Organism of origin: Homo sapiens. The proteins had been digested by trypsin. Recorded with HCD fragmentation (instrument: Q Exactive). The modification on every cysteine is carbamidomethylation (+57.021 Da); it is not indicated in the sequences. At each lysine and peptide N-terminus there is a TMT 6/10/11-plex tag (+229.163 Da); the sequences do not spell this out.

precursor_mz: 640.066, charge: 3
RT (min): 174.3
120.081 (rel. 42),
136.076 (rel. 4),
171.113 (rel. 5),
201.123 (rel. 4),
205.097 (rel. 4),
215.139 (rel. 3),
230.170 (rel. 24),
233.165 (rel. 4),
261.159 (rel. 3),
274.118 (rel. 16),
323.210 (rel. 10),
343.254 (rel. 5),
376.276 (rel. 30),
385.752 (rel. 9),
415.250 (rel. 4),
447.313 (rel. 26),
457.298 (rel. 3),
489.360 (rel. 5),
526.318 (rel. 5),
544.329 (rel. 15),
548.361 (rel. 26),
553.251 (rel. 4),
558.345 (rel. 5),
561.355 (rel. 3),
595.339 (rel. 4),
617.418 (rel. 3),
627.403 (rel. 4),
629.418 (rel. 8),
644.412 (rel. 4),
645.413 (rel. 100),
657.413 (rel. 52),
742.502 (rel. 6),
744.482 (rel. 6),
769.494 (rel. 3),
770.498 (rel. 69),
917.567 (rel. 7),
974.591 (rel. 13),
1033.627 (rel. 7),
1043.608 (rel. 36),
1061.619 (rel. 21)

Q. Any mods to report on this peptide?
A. None to report.

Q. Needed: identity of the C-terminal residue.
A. K, lysine.

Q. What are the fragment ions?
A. 376.276 y1 +K, 447.313 y2 +A, 548.361 y3 +T, 645.413 y4 +P, 323.210 y4^2+, 744.482 y5 +V, 343.254 b1 +L, 457.298 b3 +GG, 544.329 b4 +S, 657.413 b5 +L, 770.498 b6 +L, 917.567 b7 +F, 974.591 b8 +G, 1061.619 b9 +S, 627.403 y4-H2O, 526.318 b4-H2O, 1043.608 b9-H2O, 629.418 a5, 742.502 a6, 1033.627 a9, 201.123 int. SL, 205.097 int. FG, 233.165 int. LF-CO, 261.159 int. LF, 120.081 F immonium, 230.170 intact tag

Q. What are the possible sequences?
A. LGGSLLFGSLVPTAK - secure

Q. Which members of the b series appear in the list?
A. b1, b3, b4, b5, b6, b7, b8 and b9.

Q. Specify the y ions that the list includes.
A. y1, y2, y3, y4 and y5.

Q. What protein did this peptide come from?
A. Beta/gamma crystallin domain-containing protein 2 (CRYBG2, Q8N1P7), residues 904 to 918.